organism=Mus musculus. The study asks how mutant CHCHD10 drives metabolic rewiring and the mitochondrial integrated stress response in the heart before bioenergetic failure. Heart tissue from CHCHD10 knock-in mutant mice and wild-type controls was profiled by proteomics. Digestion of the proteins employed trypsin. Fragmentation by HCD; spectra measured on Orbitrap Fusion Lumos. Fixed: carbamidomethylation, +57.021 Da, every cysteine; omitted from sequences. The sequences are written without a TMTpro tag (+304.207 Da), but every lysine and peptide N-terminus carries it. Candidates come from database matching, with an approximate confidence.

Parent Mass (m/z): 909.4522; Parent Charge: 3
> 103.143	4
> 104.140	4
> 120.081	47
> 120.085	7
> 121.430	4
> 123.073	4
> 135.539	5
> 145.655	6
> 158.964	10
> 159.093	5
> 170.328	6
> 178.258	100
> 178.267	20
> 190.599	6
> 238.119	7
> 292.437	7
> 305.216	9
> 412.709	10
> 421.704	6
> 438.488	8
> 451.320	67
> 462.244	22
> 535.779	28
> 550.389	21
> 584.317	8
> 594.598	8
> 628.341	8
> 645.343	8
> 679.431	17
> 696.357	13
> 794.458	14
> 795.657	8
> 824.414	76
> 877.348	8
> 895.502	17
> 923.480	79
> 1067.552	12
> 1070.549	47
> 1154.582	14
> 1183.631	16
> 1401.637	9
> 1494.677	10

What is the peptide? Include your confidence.
FEDGAVFLAACSSGDTDEVK - very high, 99%

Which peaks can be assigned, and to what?
y1 (451.320); y2 (550.389); y3 (679.431); y4 (794.458); y5 (895.502); y7 (1067.552); y8 (1154.582); y10 (1401.637); b3 (696.357); b5 (824.414); b6 (923.480); b7 (1070.549); b8 (1183.631); imm. F (120.081); tag ion (305.216)

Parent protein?
Protein phosphatase 1 regulatory subunit 12B (Ppp1r12b, Q8BG95), residues 56 to 75.

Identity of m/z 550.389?
Ion y2 is the peak at m/z 550.389: the last 2 residues (VK), charge 1+.

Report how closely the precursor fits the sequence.
Calculated m/z: 909.4540; error: -2.0 ppm.